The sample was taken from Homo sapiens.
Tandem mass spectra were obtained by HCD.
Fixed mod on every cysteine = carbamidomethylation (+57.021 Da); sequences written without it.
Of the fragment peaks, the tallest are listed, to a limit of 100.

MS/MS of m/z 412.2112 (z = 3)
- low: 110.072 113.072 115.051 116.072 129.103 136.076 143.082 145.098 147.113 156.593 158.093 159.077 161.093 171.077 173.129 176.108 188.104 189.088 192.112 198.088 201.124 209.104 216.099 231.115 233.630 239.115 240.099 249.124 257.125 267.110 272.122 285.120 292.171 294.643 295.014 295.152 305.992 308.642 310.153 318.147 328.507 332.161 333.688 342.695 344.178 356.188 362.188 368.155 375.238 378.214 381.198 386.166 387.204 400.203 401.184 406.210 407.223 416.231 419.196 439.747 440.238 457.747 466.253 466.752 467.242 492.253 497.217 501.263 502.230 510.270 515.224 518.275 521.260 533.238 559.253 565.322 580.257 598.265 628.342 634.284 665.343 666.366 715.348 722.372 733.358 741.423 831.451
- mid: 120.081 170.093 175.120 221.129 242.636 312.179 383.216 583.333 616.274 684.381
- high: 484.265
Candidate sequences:
* GGTSTFTVTAHR (99%)
Calculated monoisotopic mass: 1233.6102 Da
Error: +1.3 ppm
Matched intensity: 76%
Organism: Homo sapiens
Identified fragments: 110.072 (imm. H), 115.051 (b2), 120.081 (imm. F), 156.593 (y2++), 158.093 (y1-NH3), 159.077 (GT internal), 161.093 (TS-CO internal), 171.077 (TS-H2O internal), 173.129 (TV-CO internal), 175.120 (y1), 188.104 (a3), 189.088 (TS internal), 192.112 (y3++), 198.088 (b3-H2O), 201.124 (TV internal), 209.104 (AH internal), 216.099 (b3), 221.129 (TF-CO internal), 231.115 (TF-H2O internal), 233.630 (y4-H2O++), 242.636 (y4++), 249.124 (TF internal), 285.120 (b4-H2O), 292.171 (y5++), 295.152 (y2-NH3), 310.153 (TAH internal), 312.179 (y2), 333.688 (y6-H2O++), 342.695 (y6++), 383.216 (y3), 386.166 (b5-H2O), 406.210 (precursor-H2O+++), 407.223 (y7-H2O++), 416.231 (y7++), 457.747 (y8-H2O++), 466.253 (y4-H2O), 466.752 (y8++), 467.242 (y4-NH3), 484.265 (y4), 501.263 (y9-H2O++), 510.270 (y9++), 533.238 (b6-H2O), 565.322 (y5-H2O), 583.333 (y5), 634.284 (b7-H2O), 666.366 (y6-H2O), 684.381 (y6), 733.358 (b8-H2O), 831.451 (y7)